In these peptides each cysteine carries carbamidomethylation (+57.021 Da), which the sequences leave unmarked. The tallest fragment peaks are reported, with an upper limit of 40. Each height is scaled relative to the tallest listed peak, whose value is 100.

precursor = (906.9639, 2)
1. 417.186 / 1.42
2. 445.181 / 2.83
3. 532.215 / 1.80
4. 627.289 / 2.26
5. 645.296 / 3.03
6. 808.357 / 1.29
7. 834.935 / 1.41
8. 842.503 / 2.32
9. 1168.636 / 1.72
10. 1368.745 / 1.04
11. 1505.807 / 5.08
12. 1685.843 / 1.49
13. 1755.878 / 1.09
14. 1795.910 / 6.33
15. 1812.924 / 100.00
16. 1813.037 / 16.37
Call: GSYHSLYYSIERPLK
Reliability: near certain, 99%
Formula: C84H125N21O24; Calculated monoisotopic mass: 1811.9206 Da; Error: -4.1 ppm; Matched intensity: 84%; Cleavages seen: 8 of 14; Species: Mus musculus; Precursor neutral mass: 1811.913 Da; Stretches of unproven order: S9-K15
Matched peaks: y7+ (842.503), y9+ (1168.636), y11+ (1368.745), y12+ (1505.807), y13++ (834.935), y14+ (1755.878), b4+ (445.181), b5+ (532.215), b6+ (645.296), b7+ (808.357), b6-H2O+ (627.289), a4+ (417.186), prec+ (1812.924)

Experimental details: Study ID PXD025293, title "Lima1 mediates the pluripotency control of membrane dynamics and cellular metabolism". The sample originates from Mus musculus. Sample conditions: treatment: proximity-dependent biotinylation of Lima1 interactors; extract: anti-biotin antibody enrichment of biotinylated peptides. Enzyme: trypsin. Data were collected on timsTOF Pro. Charge deconvolution was applied to those fragments whose charge was readable.